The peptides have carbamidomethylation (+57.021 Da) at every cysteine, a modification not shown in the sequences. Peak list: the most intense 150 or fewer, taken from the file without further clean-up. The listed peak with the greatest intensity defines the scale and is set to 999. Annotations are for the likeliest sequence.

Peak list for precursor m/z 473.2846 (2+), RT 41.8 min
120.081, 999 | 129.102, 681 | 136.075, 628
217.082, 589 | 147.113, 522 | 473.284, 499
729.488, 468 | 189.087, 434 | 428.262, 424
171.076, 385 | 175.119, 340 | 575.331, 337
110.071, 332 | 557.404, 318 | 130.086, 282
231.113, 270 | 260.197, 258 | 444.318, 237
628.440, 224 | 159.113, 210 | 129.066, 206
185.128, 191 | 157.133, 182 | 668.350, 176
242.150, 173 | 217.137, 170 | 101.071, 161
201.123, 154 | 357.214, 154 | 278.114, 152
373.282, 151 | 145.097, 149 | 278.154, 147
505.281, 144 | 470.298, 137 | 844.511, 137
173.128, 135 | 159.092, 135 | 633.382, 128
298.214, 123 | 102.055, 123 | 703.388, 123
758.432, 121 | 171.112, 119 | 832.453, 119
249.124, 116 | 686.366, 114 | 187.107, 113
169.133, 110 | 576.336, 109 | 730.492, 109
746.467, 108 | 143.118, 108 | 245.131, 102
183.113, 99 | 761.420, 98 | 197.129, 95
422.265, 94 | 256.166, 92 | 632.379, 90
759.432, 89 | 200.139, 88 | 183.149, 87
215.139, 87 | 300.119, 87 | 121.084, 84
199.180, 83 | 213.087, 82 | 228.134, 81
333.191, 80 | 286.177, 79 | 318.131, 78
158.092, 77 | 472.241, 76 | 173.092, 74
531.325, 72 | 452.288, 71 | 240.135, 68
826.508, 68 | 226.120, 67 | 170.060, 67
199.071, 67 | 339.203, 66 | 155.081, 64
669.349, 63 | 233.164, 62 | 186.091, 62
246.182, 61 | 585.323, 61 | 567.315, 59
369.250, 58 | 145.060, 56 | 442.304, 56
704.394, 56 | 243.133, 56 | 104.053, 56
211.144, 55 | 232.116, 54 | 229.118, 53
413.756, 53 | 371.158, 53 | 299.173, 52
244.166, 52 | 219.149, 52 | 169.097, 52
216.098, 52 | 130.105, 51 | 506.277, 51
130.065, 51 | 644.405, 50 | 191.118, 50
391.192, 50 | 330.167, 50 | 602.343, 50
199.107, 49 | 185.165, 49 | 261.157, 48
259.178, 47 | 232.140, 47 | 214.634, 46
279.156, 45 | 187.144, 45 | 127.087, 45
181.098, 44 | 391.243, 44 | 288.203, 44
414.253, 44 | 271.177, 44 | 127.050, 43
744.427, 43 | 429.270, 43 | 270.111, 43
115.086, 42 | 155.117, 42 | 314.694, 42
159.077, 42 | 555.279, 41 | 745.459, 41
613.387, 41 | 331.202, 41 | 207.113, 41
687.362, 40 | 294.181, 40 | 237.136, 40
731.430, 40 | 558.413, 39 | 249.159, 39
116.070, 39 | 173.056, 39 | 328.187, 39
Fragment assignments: 147.113 = y1+ +K | 260.197 = y2+ +L | 373.282 = y3+ +L | 444.318 = y4+ +A | 557.404 = y5+ +L | 628.440 = y6+ +A | 729.488 = y7+ +T | 844.511 = y8+ +D | 217.082 = b2+ +TD | 318.131 = b3+ +T | 686.366 = b7+ | 129.102 = y1-H2O+ | 130.086 = y1-NH3+ | 826.508 = y8-H2O+ | 413.756 = y8-H2O++ | 199.071 = b2-H2O+ | 300.119 = b3-H2O+ | 371.158 = b4-H2O+ | 555.279 = b6-H2O+ | 189.087 = a2+ | 473.284 = precursor++ | 256.166 = internal ALA | 286.177 = internal TAL | 298.214 = internal LAL | 357.214 = internal TALA | 369.250 = internal ALAL | 130.105 = y1-H2O+ 13C | 414.253 = y8-H2O++ 13C | 730.492 = y7+ 13C
Proposed peptide: TDTALALLK (secure, 99%)
PTMs: none | Molecular formula: C42H76N10O14 | Monoisotopic mass: 944.5542 Da | Precursor mass error: +0.4 ppm | Explained intensity: 32% | Bonds covered: 8 of 8 | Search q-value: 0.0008 | Precursor neutral mass: 944.555 Da

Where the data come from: The sample: organism: Meandrina meandrites; material: coral nubbin (tissue with skeleton). Protease: trypsin. Measured on Orbitrap Fusion Lumos.